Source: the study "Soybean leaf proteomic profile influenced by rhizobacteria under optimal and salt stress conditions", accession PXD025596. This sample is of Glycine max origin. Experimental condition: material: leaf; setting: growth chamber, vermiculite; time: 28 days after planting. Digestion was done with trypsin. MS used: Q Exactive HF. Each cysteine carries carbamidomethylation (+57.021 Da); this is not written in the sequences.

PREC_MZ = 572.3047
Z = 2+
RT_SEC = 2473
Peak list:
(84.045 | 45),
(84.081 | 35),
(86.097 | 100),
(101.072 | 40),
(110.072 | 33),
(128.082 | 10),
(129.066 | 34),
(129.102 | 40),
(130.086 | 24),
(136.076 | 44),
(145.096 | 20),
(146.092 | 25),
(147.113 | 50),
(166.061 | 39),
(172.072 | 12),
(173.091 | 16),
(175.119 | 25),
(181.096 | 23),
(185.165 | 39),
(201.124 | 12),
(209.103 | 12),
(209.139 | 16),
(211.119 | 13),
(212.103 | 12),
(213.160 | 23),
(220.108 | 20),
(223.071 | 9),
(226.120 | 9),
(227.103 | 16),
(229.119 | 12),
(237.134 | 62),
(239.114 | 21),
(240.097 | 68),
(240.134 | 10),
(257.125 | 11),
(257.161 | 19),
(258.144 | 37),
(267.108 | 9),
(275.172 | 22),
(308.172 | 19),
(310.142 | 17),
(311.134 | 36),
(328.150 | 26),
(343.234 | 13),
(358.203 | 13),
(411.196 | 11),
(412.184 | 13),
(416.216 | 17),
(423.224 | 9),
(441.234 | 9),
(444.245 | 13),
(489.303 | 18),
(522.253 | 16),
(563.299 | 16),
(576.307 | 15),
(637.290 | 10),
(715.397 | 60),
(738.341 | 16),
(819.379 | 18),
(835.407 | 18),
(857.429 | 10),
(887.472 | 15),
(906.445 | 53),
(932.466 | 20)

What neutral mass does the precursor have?
1142.595 Da, found by subtracting 1.00728 from the m/z and multiplying the difference by 2.

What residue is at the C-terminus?
That is lysine (K).

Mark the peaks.
147.113: y1
275.172: y2
489.303: y4
715.397: y6
358.203: y6++
444.245: y8++
257.125: b2
129.102: y1-H2O
130.086: y1-NH3
257.161: y2-H2O
258.144: y2-NH3
239.114: b2-H2O
240.097: b2-NH3
311.134: b3-NH3
411.196: b4-H2O
412.184: b4-NH3
637.290: b6-H2O
738.341: b7-H2O
101.072: a1
563.299: precursor-H2O++
310.142: int. TPE-H2O
328.150: int. TPE
441.234: int. PETI
84.045: immonium E-H2O
84.081: immonium K-NH3
86.097: immonium L/I

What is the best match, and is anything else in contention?
QQATPETIQK [0.99]